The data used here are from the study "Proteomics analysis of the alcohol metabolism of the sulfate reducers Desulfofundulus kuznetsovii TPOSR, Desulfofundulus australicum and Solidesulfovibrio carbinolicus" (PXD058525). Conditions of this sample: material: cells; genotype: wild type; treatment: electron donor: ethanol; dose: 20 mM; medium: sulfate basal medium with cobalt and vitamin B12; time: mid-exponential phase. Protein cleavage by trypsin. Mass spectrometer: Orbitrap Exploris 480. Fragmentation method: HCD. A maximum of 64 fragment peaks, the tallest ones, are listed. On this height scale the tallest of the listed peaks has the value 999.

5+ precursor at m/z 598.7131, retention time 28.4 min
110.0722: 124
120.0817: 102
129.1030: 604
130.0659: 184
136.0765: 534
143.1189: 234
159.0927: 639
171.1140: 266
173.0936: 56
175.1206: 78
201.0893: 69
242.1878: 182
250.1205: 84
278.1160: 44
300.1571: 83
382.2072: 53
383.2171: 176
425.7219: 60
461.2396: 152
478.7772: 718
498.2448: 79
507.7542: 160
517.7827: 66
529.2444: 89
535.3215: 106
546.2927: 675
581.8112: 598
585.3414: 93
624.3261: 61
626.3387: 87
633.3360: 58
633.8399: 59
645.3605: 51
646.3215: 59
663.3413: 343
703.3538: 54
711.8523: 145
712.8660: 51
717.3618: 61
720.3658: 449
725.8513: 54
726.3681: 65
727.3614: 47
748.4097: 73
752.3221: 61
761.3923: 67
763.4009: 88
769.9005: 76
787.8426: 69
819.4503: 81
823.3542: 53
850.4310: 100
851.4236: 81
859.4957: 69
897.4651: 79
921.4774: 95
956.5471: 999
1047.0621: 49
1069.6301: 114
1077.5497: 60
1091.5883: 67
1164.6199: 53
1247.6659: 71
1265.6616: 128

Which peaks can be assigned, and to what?
175.1206 (y(1) +R) | 383.2171 (y(3) +HA) | 498.2448 (y(4) +D) | 626.3387 (y(5) +K) | 763.4009 (y(6) +H) | 382.2072 (y(6)^2) | 850.4310 (y(7) +S) | 425.7219 (y(7)^2) | 921.4774 (y(8) +A) | 461.2396 (y(8)^2) | 517.7827 (y(9)^2 +L) | 1091.5883 (y(10) +G) | 546.2927 (y(10)^2) | 581.8112 (y(11)^2 +A) | 663.3413 (y(12)^2 +Y) | 720.3658 (y(13)^2 +N) | 769.9005 (y(14)^2 +V) | 897.4651 (y(24)^3) | 171.1140 (b(2) +VA) | 300.1571 (b(3) +E) | 1164.6199 (b(11)) | 1265.6616 (b(12) +T) | 633.3360 (b(12)^2) | 726.3681 (b(13)^2 +W) | 711.8523 (y(13)-NH3^2) | 761.3923 (y(14)-NH3^2) | 624.3261 (b(12)-H2O^2) | 717.3618 (b(13)-H2O^2) | 143.1189 (a(2)) | 173.0936 (int AE-CO) | 201.0893 (int AE) | 250.1205 (int NY-CO) | 278.1160 (int NY) | 110.0722 (imm H) | 120.0817 (imm F) | 136.0765 (imm Y) | 159.0927 (imm W) | 633.8399 (b(12)^2 iso1)

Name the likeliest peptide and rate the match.
VAEFLEAHPAVTWVNYAGLASHKDHAR
Probability: 99%
Likely interfering peptide: KLPTLDILER, 2+, precursor 599.37. Ions: 242.1878 (b(2)) | 645.3605 (y(5)) | 859.4957 (y(7)) | 956.5471 (y(8)) | 1069.6301 (y(9))